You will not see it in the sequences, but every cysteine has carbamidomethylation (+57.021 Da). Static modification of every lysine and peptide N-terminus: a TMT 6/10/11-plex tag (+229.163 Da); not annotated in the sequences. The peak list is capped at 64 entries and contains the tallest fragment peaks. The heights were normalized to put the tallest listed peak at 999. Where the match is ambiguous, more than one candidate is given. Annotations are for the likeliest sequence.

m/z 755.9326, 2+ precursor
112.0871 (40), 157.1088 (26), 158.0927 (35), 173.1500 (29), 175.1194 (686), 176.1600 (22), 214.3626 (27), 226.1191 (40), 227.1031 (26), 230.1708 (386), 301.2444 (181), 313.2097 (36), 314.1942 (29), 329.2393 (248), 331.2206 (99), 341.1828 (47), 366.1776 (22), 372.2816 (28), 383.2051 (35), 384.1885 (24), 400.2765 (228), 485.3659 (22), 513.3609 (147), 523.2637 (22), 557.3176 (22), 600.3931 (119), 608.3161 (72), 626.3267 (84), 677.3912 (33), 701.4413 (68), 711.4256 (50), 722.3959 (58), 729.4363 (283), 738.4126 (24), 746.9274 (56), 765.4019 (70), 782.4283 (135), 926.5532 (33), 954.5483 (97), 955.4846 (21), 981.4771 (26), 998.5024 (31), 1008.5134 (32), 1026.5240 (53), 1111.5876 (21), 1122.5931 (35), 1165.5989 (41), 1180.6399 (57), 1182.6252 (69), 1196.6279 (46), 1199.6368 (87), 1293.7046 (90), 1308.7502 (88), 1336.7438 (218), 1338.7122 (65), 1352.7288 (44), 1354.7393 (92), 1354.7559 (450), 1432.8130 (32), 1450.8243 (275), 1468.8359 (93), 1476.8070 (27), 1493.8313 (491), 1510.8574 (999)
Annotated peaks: 175.12 = y1, 331.22 = y2, 557.32 = y4, 782.43 = y6, 998.50 = y8, 1111.59 = y9, 1182.63 = y10, 329.24 = b1, 400.28 = b2, 513.36 = b3, 600.39 = b4, 729.44 = b5, 954.55 = b7, 1180.64 = b9, 1336.74 = b10, 157.11 = y1-H2O, 158.09 = y1-NH3, 313.21 = y2-H2O, 314.19 = y2-NH3, 765.40 = y6-NH3, 383.21 = y6-NH3^2+, 981.48 = y8-NH3, 1165.60 = y10-NH3, 711.43 = b5-H2O, 301.24 = a1, 372.28 = a2, 485.37 = a3, 701.44 = a5, 926.55 = a7, 1308.75 = a10, 746.93 = prec-H2O^2+, 1510.86 = prec, 226.12 = internal PQ, 227.10 = internal EP, 608.32 = internal PQPER, 112.09 = immonium R-NH3, 230.17 = tag ion
Proposed sequence: VALSEPQPERR (99%)
Mods: only the fixed ones | Formula: C62[13C]4H112N19[15N]O20 | Calculated mass: 1509.8466 Da | Cleavages seen: 8 of 10 | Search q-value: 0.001 | Order taken from the database: P6-Q7, P8-E9

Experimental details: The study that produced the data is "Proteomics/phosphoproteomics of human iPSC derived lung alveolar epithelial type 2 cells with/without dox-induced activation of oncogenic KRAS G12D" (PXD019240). The material is from Homo sapiens. The sample: strain: iPSC line with NKX2-1 GFP and SFTPC tdTomato reporters; material: iPSC-derived alveolar epithelial type 2 cells; genotype: doxycycline-inducible KRAS G12D in AAVS1; extract: whole proteome; tmt mix: doxycycline vs vehicle. Digestion of the proteins employed trypsin. MS used: Q Exactive HF-X. The peak lists were processed by MaxQuant, which moves fragments of known charge to their 1+ m/z.